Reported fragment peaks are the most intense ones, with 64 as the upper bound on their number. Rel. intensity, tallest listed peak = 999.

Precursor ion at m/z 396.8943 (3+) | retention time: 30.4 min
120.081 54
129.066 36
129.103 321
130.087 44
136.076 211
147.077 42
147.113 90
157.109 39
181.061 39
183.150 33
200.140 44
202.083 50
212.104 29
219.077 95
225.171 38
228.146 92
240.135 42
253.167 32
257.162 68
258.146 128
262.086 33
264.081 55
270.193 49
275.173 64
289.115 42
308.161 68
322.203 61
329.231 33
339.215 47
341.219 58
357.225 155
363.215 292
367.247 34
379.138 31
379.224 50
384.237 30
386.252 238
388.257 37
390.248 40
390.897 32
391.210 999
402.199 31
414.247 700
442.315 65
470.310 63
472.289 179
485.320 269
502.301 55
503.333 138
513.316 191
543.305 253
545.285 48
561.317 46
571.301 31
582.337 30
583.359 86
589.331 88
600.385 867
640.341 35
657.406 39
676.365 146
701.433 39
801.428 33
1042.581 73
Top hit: RLSGVSSNIQK
Est. probability: 99%
Elemental formula: C49H89N17O17; Calculated mass: 1187.6622 Da; Share of listed intensity explained: 39%; Backbone bonds with an ion: 9 of 10; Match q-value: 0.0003; Measured neutral mass: 1187.661 Da; Stretches of unproven order: R1-L2
Peak annotations:
- 129.103: y1-H2O+
- 130.087: y1-NH3+
- 147.113: y1+
- 253.167: b2-NH3+
- 257.162: b5++
- 258.146: y2-NH3+
- 270.193: b2+
- 275.173: y2+
- 289.115: internal SSN
- 329.231: a3+
- 339.215: b3-H2O+
- 357.225: b3+
- 386.252: a4+
- 388.257: y3+
- 390.897: parent-H2O+++
- 402.199: internal SSNI
- 414.247: b4+
- 485.320: a5+
- 502.301: y4+
- 513.316: b5+
- 582.337: b6-H2O+
- 589.331: y5+
- 676.365: y6+
- 801.428: b8+

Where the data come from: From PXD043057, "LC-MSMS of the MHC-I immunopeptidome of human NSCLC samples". The material is from Homo sapiens. These peptides were analyzed without prior protease digestion. The data come from orbitrap.